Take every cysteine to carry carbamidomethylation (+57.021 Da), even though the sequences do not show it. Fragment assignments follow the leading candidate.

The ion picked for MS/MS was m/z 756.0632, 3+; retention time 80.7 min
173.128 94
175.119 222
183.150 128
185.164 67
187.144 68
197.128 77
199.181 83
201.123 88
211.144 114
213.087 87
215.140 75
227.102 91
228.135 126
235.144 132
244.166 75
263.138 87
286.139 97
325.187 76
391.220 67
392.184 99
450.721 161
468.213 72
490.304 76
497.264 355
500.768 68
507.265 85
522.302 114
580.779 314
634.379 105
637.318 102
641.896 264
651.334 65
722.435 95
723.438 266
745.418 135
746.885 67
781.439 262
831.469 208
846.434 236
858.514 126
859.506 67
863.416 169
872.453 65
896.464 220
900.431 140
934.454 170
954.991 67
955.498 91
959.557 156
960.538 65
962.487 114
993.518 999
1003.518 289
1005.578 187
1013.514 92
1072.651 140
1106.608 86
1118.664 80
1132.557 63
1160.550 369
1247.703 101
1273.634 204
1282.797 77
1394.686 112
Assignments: y1 +R (175.119) | y6 (781.439) | y6^2+ (391.220) | y7 +D (896.464) | y8 +P (993.518) | y8^2+ (497.264) | y9 +L (1106.608) | y16^2+ (954.991) | y17^2+ +P (1003.518) | b5 (651.334) | b7 +PD (863.416) | b8 +A (934.454) | b10 +PE (1160.550) | b10^2+ (580.779) | b11 +L (1273.634) | b11^2+ (637.318) | a10 (1132.557) | internal LP-CO (183.150) | internal LP (211.144) | internal PD (213.087) | internal PE (227.102) | y16^2+ 13C (955.498)
Assignment: (ac)-AFPHRPDAPELPDFSMLKR (confidence 90%)
Mods: acetylation on the N-terminus
Formula: C103H156N28O28S
Theoretical neutral mass: 2265.1365 Da
Matched intensity: 49%
Cleavages seen: 10 of 18
Protein match: Vacuolar protein sorting-associated protein 33B (VPS33B, Q9H267)
Organism: Homo sapiens
Order not shown by the fragments: A1-F2, H4-R5, P6-D7, P9-E10, F14-K18

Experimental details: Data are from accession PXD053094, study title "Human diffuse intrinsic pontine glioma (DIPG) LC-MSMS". The sample analysed here came from Homo sapiens. Proteins were subjected to digestion with trypsin. MS instrument: Q Exactive HF | fragmentation: HCD.